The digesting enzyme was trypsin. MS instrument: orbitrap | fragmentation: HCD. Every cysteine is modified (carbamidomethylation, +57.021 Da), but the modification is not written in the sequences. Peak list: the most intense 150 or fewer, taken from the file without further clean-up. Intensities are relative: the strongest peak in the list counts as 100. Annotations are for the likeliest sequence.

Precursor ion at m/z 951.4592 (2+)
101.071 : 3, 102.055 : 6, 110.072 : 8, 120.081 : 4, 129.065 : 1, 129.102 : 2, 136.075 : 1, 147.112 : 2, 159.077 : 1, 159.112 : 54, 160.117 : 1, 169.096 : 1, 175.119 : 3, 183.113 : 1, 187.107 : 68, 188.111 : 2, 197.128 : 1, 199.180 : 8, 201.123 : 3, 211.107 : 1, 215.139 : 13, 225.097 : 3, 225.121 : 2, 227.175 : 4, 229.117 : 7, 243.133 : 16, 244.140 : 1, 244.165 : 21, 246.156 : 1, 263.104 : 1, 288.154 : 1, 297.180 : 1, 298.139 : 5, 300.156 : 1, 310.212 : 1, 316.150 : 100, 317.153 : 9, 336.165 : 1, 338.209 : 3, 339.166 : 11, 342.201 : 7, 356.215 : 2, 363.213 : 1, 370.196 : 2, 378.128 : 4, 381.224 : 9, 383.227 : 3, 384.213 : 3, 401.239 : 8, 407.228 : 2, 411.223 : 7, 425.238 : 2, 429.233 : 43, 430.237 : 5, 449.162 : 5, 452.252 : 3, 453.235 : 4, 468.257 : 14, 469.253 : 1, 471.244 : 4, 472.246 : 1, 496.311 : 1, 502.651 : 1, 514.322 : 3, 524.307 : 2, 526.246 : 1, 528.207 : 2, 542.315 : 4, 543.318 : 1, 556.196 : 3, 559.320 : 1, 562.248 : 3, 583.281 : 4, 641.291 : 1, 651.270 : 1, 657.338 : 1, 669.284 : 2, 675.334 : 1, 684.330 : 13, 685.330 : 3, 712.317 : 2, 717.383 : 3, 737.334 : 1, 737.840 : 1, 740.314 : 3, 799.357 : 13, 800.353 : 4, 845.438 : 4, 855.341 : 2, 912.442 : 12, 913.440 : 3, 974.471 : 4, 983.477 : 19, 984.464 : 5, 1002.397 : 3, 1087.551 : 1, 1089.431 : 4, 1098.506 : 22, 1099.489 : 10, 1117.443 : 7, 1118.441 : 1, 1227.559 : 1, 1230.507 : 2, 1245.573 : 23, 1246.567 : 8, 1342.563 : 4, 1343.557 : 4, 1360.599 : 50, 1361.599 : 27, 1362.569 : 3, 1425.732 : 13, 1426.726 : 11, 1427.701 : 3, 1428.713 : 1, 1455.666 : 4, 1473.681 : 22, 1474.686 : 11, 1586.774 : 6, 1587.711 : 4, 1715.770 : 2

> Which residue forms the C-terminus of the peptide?
Lysine, K.

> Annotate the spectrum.
immonium E (102.055), immonium H (110.072), immonium F (120.081), y1-H2O (129.102), y1 (147.112), a2 (159.112), a2 isotope (160.117), b2-H2O (169.096), b2 (187.107), b2 isotope (188.111), int(LI-CO) (199.180), int(VE-CO) (201.123), int(VE-H2O) (211.107), int(EL-CO) (215.139), int(SH) (225.097), int(EL-H2O) (225.121), int(LI) (227.175), int(VE) (229.117), int(EL) (243.133), y2 (244.165), int(DF) (263.104), a3 (288.154), b3-H2O (298.139), int(DAL) (300.156), b3 (316.150), b3 isotope (317.153), int(ELI-H2O) (338.209), int(VEL) (342.201), int(ELI) (356.215), y3-H2O (363.213), int(DFD) (378.128), y3 (381.224), a4 (401.239), b4-H2O (411.223), b4 (429.233), b4 isotope (430.237), int(DFDA) (449.162), y4 (468.257), int(ELID) (471.244), int(ELID) isotope (472.246), a5 (514.322), b5-H2O (524.307), b5 (542.315), b5 isotope (543.318), y5 (583.281), b6 (657.338), y6 (684.330), y6 isotope (685.330), y7 (799.357), y8 (912.442), y8 isotope (913.440), y9 (983.477), y10 (1098.506), y11-H2O (1227.559), y11 (1245.573), y11 isotope (1246.567), y12 (1360.599), y12 isotope (1361.599), y13-H2O (1455.666), y13 (1473.681), y13 isotope (1474.686), y14 (1586.774)

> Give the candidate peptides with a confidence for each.
1. SVELIDFDALDTDSHPK | near certain